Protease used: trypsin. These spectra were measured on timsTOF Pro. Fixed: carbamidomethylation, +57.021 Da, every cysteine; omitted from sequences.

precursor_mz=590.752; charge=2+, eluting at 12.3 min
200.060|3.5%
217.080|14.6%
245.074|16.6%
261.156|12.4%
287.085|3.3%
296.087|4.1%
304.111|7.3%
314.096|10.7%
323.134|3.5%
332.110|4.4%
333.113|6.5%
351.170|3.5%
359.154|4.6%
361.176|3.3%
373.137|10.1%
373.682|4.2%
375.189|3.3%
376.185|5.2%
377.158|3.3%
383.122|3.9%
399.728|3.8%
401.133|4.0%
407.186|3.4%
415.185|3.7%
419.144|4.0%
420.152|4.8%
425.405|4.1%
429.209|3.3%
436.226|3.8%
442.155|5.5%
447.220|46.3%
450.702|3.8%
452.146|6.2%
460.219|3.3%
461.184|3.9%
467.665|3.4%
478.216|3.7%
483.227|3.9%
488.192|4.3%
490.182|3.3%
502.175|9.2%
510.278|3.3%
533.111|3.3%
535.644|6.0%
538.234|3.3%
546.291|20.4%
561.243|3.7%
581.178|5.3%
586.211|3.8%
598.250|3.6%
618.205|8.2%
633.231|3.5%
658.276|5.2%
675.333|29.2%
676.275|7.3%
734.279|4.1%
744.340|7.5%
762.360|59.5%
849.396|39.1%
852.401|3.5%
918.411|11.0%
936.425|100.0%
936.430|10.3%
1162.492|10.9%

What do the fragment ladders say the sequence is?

The precursor has m/z 590.752 and charge 2+, which gives a neutral mass of 1179.489 Da.

y ladder (C-terminus first), start = water + proton (19.018):
y2 261.156: +242.138 = a mass that would fit E + L/I, or K + N
y3 376.185: +115.029 = D
y4 447.220: +71.035 = A
y5 546.291: +99.071 = V
y6 675.333: +129.042 = E
y7 762.360: +87.027 = S
y8 849.396: +87.036 = S
y9 936.425: +87.029 = S
Taking the last y ion from MH+ leaves 244.07 = a mass that would fit D + E, or M(+15.99) + P

Reading from the N-terminal end, the b series starts at a proton (1.007):
b2 245.074: +244.067 = a mass that would fit D + E
b3 332.110: +87.036 = S
b4 419.144: +87.034 = S
b? 734.279: +315.135 = a mass that would fit E + W

Together the steps give (244.067 Da)SSSEVAD(242.138 Da), with each open stretch written as its mass.

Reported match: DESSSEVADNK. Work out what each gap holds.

244.067 = DE (calculated 244.070)
242.138 = NK (calculated 242.138)
Its calculated mass is 1179.489 Da, and the precursor gives 1179.489.

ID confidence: almost certain
Fragment matches: 217.080 (a2), 245.074 (b2), 261.156 (y2), 304.111 (a3), 314.096 (b3-H2O), 332.110 (b3), 359.154 (y3-NH3), 376.185 (y3), 401.133 (b4-H2O), 415.185 (internal EVAD), 419.144 (b4), 429.209 (y4-H2O), 447.220 (y4), 546.291 (y5), 675.333 (y6), 734.279 (b7), 744.340 (y7-H2O), 762.360 (y7), 849.396 (y8), 918.411 (y9-H2O), 936.425 (y9)